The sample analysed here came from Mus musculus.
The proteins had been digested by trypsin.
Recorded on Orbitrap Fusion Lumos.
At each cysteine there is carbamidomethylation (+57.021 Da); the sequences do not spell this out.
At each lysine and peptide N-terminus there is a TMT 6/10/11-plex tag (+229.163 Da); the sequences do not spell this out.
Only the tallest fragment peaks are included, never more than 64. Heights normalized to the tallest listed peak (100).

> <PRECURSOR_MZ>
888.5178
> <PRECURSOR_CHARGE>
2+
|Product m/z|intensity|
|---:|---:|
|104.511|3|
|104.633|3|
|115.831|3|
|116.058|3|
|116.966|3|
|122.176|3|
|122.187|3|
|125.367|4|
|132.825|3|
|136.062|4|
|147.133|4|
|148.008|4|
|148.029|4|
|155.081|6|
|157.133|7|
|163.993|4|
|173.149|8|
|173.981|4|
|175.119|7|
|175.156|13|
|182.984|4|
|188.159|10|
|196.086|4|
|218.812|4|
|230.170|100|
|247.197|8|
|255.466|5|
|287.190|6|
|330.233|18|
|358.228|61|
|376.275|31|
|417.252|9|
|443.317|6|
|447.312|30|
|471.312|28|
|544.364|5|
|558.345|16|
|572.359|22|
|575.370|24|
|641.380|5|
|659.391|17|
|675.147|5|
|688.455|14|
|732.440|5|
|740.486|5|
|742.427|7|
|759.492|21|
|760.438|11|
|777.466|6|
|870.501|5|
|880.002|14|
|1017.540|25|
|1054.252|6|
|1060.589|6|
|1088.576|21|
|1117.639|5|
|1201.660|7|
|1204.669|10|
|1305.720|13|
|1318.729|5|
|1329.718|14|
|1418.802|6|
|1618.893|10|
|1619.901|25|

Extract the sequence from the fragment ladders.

The precursor ion at m/z 888.5178 carries charge 2+, so its neutral mass is 1775.021 Da.

Stepping through the y ions from the C-terminus, beginning from water plus a proton (19.018):
y1 376.275: +357.257 = K(+229.16)
y2 447.312: +71.037 = A
y3 575.370: +128.058 = Q
y4 688.455: +113.085 = L/I
y5 759.492: +71.037 = A
y? 1117.639: +358.147 = residues not identified by this step
y? 1204.669: +87.030 = S
y? 1305.720: +101.051 = T
y? 1418.802: +113.082 = L/I
Between the last y ion and the whole peptide (MH+): 357.23 = Q with the terminal +229.16

Take a proton (1.007) as the start and read the b series from the N-terminus:
b1 358.228: +357.221 = Q with the terminal +229.16
b2 471.312: +113.084 = L/I
b3 572.359: +101.047 = T
b4 659.391: +87.032 = S
b5 760.438: +101.047 = T
b7 1017.540: +257.102 = possibly A + W, or C(+57.02) + P, or E + Q (order not shown)
b8 1088.576: +71.036 = A
b9 1201.660: +113.084 = L/I
b10 1329.718: +128.058 = Q
MH+ minus water minus the last b ion: 428.30 = possibly A + K(+229.16) (order not shown)

What the steps support is QLTST{257.102}ALQAK; they leave the rest open. I and L are not distinguished.

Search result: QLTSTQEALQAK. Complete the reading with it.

257.102 Da is QE, whose residues add up to 257.101.
Peptide mass: 1775.019 Da (calculated).

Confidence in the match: confident, 99%
Labelled peaks:
230.170  cleaved tag
330.233  a1
358.228  b1
376.275  y1
443.317  a2
447.312  y2
471.312  b2
544.364  a3
558.345  y3-NH3
572.359  b3
575.370  y3
641.380  b4-H2O
659.391  b4
688.455  y4
732.440  a5
742.427  b5-H2O
759.492  y5
760.438  b5
880.002  precursor-NH3^2
1017.540  b7
1060.589  a8
1088.576  b8
1117.639  y8
1201.660  b9
1204.669  y9
1305.720  y10
1329.718  b10
1418.802  y11